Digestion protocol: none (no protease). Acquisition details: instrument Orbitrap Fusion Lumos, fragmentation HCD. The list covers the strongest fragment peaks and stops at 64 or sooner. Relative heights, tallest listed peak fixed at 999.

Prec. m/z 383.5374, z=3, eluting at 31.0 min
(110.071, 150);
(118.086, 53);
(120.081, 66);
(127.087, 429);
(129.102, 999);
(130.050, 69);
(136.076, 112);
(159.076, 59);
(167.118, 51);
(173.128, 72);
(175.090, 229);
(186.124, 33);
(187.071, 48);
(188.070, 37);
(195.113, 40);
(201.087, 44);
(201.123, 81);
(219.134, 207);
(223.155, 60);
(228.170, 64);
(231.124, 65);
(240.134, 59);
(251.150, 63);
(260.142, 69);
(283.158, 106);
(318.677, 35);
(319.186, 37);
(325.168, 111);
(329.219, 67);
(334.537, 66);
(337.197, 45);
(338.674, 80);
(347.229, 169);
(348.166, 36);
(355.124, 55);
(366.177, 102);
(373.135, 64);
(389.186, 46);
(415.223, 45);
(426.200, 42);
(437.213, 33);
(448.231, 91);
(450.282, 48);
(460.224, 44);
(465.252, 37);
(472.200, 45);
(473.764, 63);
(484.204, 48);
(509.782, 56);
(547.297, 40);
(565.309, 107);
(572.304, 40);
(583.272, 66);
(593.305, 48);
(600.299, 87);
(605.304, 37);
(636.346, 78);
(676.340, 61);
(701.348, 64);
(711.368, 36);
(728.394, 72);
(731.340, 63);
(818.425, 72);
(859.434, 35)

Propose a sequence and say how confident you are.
{"AMKEENVKTV": 0.99}

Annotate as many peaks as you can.
118.09 y1 | 175.09 a2 | 201.12 y2-H2O | 219.13 y2 | 329.22 y3-H2O | 347.23 y3 | 460.22 b4 | 465.25 y8-NH3^2 | 473.76 y8^2 | 818.43 y7

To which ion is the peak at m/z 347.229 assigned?
The peak at m/z 347.229 is y3: the last 3 residues (KTV), charge 1+.

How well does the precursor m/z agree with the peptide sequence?
m/z calculated: 383.5375. Resulting error: -0.3 ppm.

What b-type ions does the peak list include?
b4.